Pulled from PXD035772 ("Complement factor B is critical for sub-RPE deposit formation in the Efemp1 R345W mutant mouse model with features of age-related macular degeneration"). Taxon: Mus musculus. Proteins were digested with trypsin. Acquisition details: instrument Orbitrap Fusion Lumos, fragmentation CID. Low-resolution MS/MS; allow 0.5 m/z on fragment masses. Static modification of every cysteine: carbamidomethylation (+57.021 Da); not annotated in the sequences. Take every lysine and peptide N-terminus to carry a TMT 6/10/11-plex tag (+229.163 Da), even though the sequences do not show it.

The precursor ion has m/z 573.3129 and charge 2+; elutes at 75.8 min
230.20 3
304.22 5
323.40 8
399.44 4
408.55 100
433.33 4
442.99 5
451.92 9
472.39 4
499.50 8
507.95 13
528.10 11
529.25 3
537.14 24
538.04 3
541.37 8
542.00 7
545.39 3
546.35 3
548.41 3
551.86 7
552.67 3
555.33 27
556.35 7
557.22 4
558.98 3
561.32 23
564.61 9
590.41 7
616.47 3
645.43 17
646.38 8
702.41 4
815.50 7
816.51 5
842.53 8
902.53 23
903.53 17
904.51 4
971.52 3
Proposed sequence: LLCPEER
Confidence: moderate, 65%
Also possible: LMAAEPER, very low, 10%
The evidence is split between these peptides.
Observed mass: 1144.611 Da
Fragment matches (best match):
y2	304.22
y3	433.33
p-H2O 2+	564.61
b3	616.47
b5	842.53
b6	971.52